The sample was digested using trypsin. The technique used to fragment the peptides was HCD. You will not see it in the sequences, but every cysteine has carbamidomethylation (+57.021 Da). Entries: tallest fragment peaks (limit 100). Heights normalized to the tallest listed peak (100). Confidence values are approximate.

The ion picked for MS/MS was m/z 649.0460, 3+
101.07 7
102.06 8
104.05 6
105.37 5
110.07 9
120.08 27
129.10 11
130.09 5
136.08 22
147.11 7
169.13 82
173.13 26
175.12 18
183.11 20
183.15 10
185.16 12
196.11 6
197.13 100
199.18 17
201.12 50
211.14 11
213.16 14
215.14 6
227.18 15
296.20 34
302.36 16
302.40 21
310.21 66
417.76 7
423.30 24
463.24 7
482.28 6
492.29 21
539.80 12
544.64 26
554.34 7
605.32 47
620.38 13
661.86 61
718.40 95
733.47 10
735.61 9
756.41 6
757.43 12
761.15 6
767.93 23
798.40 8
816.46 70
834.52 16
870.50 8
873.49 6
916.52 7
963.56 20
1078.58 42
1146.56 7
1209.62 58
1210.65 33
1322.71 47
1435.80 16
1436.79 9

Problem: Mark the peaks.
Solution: y1 +R (175.12); y4 +FVA (492.29); y5 +K (620.38); y6 +L (733.47); y7 +T (834.52); y7++ (417.76); y8 +E (963.56); y8++ (482.28); y9 +D (1078.58); y9++ (539.80); y10 +M (1209.62); y10++ (605.32); y11 +L (1322.71); y11++ (661.86); y12 +I (1435.80); y12++ (718.40); y13++ +V (767.93); y14++ +P (816.46); y14+++ (544.64); y16++ +SL (916.52); b2 +IS (201.12); b2-H2O (183.11); b3-H2O (296.20); b13-NH3 (1436.79); a2 (173.13); PV-CO internal (169.13); LP-CO internal (183.15); VI-CO internal (185.16); PV internal (197.13); IL-CO internal (199.18); LP internal (211.14); VI internal (213.16); TL internal (215.14); IL internal (227.18); LPV internal (310.21); LPVI internal (423.30); PVILM internal (554.34); imm. E (102.06); imm. M (104.05); imm. F (120.08)

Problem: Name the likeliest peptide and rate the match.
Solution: ISLPVILMDETLKFVAR
Confidence in the match: high